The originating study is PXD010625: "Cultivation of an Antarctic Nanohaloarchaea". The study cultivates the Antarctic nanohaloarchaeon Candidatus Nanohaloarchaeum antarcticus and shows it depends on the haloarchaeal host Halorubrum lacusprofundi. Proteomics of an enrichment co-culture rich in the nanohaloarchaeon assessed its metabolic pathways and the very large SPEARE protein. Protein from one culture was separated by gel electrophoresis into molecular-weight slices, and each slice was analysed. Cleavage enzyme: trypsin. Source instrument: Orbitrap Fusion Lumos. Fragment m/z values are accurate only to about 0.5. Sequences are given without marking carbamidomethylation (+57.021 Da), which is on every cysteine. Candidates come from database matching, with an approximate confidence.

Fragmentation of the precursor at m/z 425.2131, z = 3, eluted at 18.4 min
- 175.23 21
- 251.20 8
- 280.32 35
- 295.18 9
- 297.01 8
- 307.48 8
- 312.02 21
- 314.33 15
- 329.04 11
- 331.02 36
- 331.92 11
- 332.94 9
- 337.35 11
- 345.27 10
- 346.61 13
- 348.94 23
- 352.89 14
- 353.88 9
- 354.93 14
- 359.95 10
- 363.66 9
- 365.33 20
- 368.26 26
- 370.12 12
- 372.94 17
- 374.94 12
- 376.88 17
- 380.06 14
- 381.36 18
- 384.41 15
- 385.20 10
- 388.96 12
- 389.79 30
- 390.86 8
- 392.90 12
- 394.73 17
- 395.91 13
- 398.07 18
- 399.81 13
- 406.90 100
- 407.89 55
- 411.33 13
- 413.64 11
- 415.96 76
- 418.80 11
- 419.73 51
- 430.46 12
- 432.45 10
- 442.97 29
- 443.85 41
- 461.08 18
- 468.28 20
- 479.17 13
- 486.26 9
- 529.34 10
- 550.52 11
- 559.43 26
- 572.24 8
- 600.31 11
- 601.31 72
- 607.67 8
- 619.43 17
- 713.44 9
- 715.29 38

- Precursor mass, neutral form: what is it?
  1272.617 Da = 3 × (m/z − 1.00728).

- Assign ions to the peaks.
  175.23  y1
331.02  y2
280.32  y4++
394.73  y7++
430.46  y8++
486.26  b4
600.31  b6
715.29  b7
468.28  b4-H2O
550.52  b10++ or y10-H2O++
559.43  y4 or y10++

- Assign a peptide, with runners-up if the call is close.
  REEAGGDVERR
Confidence in the match: secure

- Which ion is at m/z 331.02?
  The signal at m/z 331.02 is annotated y2: the last 2 residues (RR), charge 1+.

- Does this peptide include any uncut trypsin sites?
  Count: 2. Location: after R1 and R10.